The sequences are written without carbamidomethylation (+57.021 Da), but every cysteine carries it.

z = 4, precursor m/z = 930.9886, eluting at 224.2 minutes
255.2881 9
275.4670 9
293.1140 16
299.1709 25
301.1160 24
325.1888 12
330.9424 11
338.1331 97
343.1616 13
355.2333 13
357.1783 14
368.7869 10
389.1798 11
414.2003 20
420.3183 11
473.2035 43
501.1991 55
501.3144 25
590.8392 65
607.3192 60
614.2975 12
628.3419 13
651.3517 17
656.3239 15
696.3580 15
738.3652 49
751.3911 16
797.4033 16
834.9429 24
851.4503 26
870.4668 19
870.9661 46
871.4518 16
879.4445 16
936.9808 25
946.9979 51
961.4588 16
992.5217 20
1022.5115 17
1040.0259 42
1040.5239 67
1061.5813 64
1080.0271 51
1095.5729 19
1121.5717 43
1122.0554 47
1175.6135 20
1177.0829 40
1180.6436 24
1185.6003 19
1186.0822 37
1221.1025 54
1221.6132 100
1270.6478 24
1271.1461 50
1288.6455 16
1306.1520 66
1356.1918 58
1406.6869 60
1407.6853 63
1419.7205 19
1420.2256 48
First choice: LEIGQDLIQVAVAQYADTVRPEFYFNTHPTKR selected as M+1 [good, 90%]
Mods: none
Theoretical neutral mass: 3718.9107 Da
Bonds covered: 10 of 31
Protein: Collagen alpha-3(VI) chain (COL6A3, P12111)
Residues: 475-506
Explained peaks:
255.2881 9 ?
275.4670 9 ?
293.1140 16 ?
299.1709 25 internal IGQ
301.1160 24 internal GQD
325.1888 12 ?
330.9424 11 ?
338.1331 97 ?
343.1616 13 ?
355.2333 13 internal LIQ
357.1783 14 internal QDL
368.7869 10 ?
389.1798 11 ?
414.2003 20 internal IGQD
420.3183 11 ?
473.2035 43 ?
501.1991 55 ?
501.3144 25 y(4)
590.8392 65 ?
607.3192 60 ?
614.2975 12 ?
628.3419 13 ?
651.3517 17 ?
656.3239 15 b(6)
696.3580 15 ?
738.3652 49 ?
751.3911 16 b(7)-H2O
797.4033 16 ?
834.9429 24 ?
851.4503 26 ?
870.4668 19 ?
870.9661 46 ?
871.4518 16 ?
879.4445 16 ?
936.9808 25 ?
946.9979 51 y(15)²⁺
961.4588 16 ?
992.5217 20 b(9)-H2O
1022.5115 17 ?
1040.0259 42 y(17)²⁺
1040.5239 67 y(17)²⁺ iso1
1061.5813 64 ?
1080.0271 51 ?
1095.5729 19 ?
1121.5717 43 y(18)²⁺
1122.0554 47 ?
1175.6135 20 ?
1177.0829 40 y(19)-NH3²⁺
1180.6436 24 b(11)
1185.6003 19 y(19)²⁺
1186.0822 37 ?
1221.1025 54 y(20)²⁺
1221.6132 100 y(20)²⁺ iso1
1270.6478 24 y(21)²⁺
1271.1461 50 y(21)²⁺ iso1
1288.6455 16 ?
1306.1520 66 y(22)²⁺
1356.1918 58 ?
1406.6869 60 ?
1407.6853 63 ?
1419.7205 19 y(24)²⁺
1420.2256 48 y(24)²⁺ iso1

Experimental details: The sample was obtained from Homo sapiens. Recorded for this sample: material: colon mucosa biopsy; clinical group: rheumatoid arthritis, gastrointestinal healthy; method: label-free LC-MS/MS, Q Exactive Plus, positive DDA. The sample was digested using trypsin. Fragmentation was carried out by HCD.